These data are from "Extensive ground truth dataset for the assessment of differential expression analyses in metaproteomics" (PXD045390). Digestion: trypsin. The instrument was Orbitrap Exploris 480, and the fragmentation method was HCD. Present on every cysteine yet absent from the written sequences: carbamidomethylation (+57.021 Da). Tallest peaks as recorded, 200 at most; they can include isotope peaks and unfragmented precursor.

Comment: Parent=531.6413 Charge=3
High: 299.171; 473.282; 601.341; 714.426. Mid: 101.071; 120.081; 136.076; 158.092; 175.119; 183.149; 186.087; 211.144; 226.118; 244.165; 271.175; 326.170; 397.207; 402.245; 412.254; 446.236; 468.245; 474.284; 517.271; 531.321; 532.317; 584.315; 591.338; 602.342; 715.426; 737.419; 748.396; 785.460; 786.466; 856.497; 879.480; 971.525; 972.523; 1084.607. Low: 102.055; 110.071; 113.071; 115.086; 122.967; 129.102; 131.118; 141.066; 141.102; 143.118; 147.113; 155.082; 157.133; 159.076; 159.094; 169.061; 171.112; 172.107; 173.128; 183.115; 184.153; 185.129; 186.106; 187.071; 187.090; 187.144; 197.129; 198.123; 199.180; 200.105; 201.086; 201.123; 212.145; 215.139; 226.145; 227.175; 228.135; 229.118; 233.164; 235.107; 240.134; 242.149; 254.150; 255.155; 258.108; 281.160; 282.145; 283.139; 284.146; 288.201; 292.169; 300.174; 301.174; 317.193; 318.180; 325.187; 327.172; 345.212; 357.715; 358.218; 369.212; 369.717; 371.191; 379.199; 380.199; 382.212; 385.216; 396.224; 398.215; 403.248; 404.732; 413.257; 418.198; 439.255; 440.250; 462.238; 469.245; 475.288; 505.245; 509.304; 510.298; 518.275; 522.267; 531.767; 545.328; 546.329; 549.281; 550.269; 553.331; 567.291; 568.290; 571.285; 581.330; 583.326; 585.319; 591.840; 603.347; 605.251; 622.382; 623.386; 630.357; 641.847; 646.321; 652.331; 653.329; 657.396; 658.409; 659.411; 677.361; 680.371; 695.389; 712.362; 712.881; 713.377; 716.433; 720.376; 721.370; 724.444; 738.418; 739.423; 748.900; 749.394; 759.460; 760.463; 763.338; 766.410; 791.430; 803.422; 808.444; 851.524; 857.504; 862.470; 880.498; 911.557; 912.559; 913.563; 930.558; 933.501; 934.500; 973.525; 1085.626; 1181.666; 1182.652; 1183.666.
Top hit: NALLPIDAAIQANLR (firm, 99%)
Mods: none | Elemental formula: C70H121N21O21 | Error: -1.6 ppm | Intensity explained: 64%
Peak identities:
mz,ion
601.341,y5
299.171,b3
473.282,y4
714.426,y6
971.525,y9
158.092,a2
186.087,b2
602.342,y5 isotope
183.149,int. LP-CO
785.460,y7
326.170,int. PID
412.254,b4
972.523,y9 isotope
468.245,int. PIDAA
584.315,y5-NH3
715.426,y6 isotope
175.119,y1
397.207,int. PIDA
737.419,b7
856.497,y8
211.144,int. LP
402.245,y3
101.071,Q immonium
474.284,y4 isotope
1084.607,y10
591.338,y11²⁺
271.175,a3
786.466,y7 isotope
157.133,int. AL-CO
581.330,int. PIDAAI
300.174,b3 isotope
738.418,b7 isotope
242.149,int. IQ
509.304,b5
413.257,b4 isotope
185.129,int. AL
439.255,int. LPID
862.470,b9-NH3
603.347,y5 2nd isotope
585.319,y5-NH3 isotope
973.525,y9 2nd isotope
591.840,y11²⁺ isotope
258.108,int. DAA
282.145,b3-NH3
791.430,b8-NH3
187.071,int. DA
327.172,int. PID isotope
288.201,y2
371.191,int. IDAA
857.504,y8 isotope
469.245,int. PIDAA isotope
1181.666,y11
229.118,int. ID
716.433,y6 2nd isotope
281.160,b3-H2O
159.094,a2 isotope
159.076,int. DA-CO
201.123,int. ID-CO
228.135,int. NL
227.175,int. LL
199.180,int. LL-CO
739.423,b7 2nd isotope
301.174,b3 2nd isotope
357.715,y6²⁺
187.090,b2 isotope
385.216,y3-NH3
403.248,y3 isotope
184.153,int. LP-CO isotope
475.288,y4 2nd isotope
212.145,int. LP isotope
169.061,b2-NH3